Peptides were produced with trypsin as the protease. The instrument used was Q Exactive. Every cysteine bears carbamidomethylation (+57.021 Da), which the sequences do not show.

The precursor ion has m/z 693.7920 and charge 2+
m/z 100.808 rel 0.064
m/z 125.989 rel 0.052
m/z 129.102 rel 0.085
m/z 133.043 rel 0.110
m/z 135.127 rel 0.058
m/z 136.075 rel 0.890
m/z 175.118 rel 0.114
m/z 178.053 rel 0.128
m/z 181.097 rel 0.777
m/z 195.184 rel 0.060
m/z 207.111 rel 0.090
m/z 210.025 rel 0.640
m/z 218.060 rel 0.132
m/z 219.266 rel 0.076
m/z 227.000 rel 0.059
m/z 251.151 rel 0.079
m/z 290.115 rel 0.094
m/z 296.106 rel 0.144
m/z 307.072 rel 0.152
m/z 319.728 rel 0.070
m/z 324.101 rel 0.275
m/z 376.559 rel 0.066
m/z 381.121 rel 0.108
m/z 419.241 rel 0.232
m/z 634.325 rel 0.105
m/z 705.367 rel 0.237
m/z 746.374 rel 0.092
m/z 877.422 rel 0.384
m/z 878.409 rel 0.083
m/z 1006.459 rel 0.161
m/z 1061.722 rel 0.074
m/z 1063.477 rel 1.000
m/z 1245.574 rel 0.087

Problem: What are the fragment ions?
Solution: [(133.043, "imm(C(cam))"), (136.075, "imm(Y)"), (175.118, "y1+"), (218.060, "int CG"), (296.106, "a2+"), (324.101, "b2+"), (381.121, "b3+"), (419.241, "y3+"), (634.325, "y5+"), (705.367, "y6+"), (877.422, "y8+"), (1006.459, "y9+"), (1063.477, "y10+")]

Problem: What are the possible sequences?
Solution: YCGEGDANTPFR - very high

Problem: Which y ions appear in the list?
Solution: y1, y3, y5, y6, y8, y9 and y10.

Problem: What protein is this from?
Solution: Uncharacterized protein (ECC02_003325, A0A7J6YAK2, Trypanosoma cruzi), residues 352 to 363; number of other genes with the same peptide: 3.

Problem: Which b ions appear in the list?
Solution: b2 and b3.